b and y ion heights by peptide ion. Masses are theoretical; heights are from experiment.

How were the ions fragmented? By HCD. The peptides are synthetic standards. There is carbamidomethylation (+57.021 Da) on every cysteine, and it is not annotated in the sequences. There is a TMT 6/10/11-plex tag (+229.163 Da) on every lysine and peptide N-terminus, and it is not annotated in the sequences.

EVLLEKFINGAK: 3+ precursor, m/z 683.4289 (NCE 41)
359.213 999 b(1)
376.276 869 y(1)
447.313 150 y(2)
458.281 819 b(2)
504.334 559 y(3)
571.365 739 b(3)
585.879 440 b(6) 2+
618.377 769 y(4)
659.413 380 b(7) 2+
682.919 360 y(8) 2+
684.449 410 b(4)
715.955 130 b(8) 2+
731.461 410 y(5)
739.461 170 y(9) 2+
772.976 180 b(9) 2+
796.003 170 y(10) 2+
801.487 150 b(10) 2+
813.492 440 b(5)
837.006 80 b(11) 2+
845.537 180 y(11) 2+
878.530 360 y(6)

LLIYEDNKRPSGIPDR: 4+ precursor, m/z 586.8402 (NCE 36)
175.119 999 y(1)
343.254 182 b(1)
387.199 91 y(3)
456.338 227 b(2)
456.935 772 y(10) 3+
495.277 227 y(11) 3+
535.324 182 b(9) 3+
557.304 45 y(5)
569.422 272 b(3)
615.693 91 b(12) 3+
653.387 182 b(13) 3+
668.035 136 y(15) 3+
724.081 908 b(15) 3+
724.432 999 b(8) 2+
732.486 91 b(4)
741.389 272 y(7)
742.413 136 y(11) 2+
802.482 45 b(9) 2+
861.528 91 b(5)
888.466 45 y(13) 2+
976.555 227 b(6)

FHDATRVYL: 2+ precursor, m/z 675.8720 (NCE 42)
132.102 50 y(1)
295.165 220 y(2)
350.684 500 b(4) 2+
377.239 729 b(1)
401.208 120 b(5) 2+
479.259 450 b(6) 2+
487.756 60 y(8) 2+
514.298 380 b(2)
528.793 50 b(7) 2+
550.335 110 y(4)
610.325 140 b(8) 2+
629.324 939 b(3)
651.382 90 y(5)
700.362 260 b(4)
722.420 999 y(6)
801.409 170 b(5)
837.446 320 y(7)
974.505 230 y(8)

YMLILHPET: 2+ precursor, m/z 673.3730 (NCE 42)
120.066 10 y(1)
249.108 40 y(2)
346.161 200 y(3)
393.234 250 b(1)
524.274 579 b(2)
637.358 999 b(3)
750.442 609 b(4)
863.526 170 b(5)